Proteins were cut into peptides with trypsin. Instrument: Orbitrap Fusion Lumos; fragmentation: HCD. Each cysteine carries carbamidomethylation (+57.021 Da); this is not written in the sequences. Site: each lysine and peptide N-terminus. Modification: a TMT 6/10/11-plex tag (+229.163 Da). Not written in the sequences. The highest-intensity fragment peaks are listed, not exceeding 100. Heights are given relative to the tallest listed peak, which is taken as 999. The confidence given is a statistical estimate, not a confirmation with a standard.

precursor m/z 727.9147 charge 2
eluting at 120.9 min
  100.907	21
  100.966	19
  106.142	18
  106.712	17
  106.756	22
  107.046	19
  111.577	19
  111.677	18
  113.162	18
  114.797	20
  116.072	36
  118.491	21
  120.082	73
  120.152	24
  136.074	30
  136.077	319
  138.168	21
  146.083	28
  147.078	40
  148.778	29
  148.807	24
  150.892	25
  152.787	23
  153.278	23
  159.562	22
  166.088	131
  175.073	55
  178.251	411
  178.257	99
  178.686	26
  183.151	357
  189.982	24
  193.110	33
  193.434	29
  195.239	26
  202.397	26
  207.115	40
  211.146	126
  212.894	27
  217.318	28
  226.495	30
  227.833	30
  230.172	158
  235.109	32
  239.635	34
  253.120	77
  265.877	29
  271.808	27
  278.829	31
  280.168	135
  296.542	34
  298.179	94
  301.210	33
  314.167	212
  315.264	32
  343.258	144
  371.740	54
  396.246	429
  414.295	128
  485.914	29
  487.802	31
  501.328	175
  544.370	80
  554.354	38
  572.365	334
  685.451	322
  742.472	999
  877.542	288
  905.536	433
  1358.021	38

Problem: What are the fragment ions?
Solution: 166.088 is y1, 253.120 is y2, 343.258 is b1, 414.295 is b2, 501.328 is b3, 572.365 is b4, 685.451 is b5, 742.472 is b6, 905.536 is b7, 235.109 is y2-H2O, 554.354 is b4-H2O, 315.264 is a1, 544.370 is a4, 877.542 is a7, 147.078 is internal SS-CO, 175.073 is internal SS, 183.151 is internal PI-CO, 211.146 is internal PI, 280.168 is internal PIS-H2O, 298.179 is internal PIS, 120.082 is F immonium, 136.077 is Y immonium, 230.172 is intact tag

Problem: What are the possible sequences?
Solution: IASALGYPISSF, 0.99

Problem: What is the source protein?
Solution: Transcriptional regulator, XRE family (Dhaf_1035, B8FZM1), residues 51 to 62.